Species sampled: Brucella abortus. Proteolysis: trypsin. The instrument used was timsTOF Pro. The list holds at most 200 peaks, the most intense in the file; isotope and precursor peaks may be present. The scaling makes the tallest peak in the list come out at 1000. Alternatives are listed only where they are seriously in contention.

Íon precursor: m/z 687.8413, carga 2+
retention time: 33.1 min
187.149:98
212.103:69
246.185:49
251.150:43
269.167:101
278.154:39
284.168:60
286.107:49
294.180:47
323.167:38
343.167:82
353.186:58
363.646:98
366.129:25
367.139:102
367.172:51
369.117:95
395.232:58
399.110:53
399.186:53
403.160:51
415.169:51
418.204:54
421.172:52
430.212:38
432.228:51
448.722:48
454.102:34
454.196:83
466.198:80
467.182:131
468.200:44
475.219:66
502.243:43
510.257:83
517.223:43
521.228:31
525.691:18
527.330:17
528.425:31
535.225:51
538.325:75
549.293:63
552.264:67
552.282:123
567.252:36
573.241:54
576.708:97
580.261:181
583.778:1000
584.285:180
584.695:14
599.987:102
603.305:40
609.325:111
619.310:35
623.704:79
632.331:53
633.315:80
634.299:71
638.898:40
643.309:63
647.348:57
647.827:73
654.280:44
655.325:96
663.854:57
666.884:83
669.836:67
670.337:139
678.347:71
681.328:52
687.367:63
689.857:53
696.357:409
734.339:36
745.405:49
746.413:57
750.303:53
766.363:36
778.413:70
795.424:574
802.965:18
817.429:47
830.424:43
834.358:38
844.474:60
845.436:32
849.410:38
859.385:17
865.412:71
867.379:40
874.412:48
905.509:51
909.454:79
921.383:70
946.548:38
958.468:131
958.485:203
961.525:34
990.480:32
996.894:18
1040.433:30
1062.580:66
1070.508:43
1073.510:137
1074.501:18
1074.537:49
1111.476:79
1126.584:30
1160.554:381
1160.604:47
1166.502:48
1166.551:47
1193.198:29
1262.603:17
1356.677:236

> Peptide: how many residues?
12 amino acid residues.

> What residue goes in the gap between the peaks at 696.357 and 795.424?
Difference 99.067, in line with valine (V) (residue mass 99.068).

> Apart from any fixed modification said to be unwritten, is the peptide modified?
None to report.

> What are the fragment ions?
y2 = 294.18; y3 = 395.23; y4 = 510.26; y5 = 609.33; y6 = 696.36; y7 = 795.42; y8 = 958.49; y9 = 1073.51; y10 = 1160.55; b5 = 580.26; b7 = 766.36; y6-H2O = 678.35; b4-H2O = 399.19; a5 = 552.26; SDY internal = 366.13

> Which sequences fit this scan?
- LTSDYVSVDTFK 0.99